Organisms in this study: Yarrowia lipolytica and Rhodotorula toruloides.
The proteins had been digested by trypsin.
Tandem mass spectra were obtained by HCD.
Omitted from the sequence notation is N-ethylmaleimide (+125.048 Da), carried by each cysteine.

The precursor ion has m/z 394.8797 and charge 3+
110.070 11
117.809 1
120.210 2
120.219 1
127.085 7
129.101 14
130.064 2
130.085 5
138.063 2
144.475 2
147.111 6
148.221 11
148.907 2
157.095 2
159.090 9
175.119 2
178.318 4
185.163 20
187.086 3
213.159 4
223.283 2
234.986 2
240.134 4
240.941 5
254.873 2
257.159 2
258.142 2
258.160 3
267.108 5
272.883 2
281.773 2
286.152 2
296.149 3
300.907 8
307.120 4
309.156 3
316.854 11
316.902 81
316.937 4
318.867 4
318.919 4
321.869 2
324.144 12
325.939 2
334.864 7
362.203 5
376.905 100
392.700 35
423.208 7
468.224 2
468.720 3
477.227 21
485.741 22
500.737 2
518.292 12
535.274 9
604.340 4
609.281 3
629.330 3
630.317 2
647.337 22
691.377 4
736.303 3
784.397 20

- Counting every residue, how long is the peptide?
  Its length is 10 residues.

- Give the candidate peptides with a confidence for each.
  IVWHEGVSQK [almost certain]

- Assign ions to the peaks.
  147.111 is y1; 362.203 is y3; 518.292 is y5; 647.337 is y6; 784.397 is y7; 392.700 is y7^2; 485.741 is y8^2; 535.274 is y9^2; 213.159 is b2; 129.101 is y1-H2O; 130.085 is y1-NH3; 257.159 is y2-H2O; 258.142 is y2-NH3; 629.330 is y6-H2O; 477.227 is y8-NH3^2; 185.163 is a2; 110.070 is Imm-H; 159.090 is Imm-W

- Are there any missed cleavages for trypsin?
  None present.

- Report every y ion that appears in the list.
  y1, y3, y5, y6, y7, y8 and y9.

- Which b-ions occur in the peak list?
  b2.

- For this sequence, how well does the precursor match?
  Computed m/z 394.8804, giving -1.7 ppm error.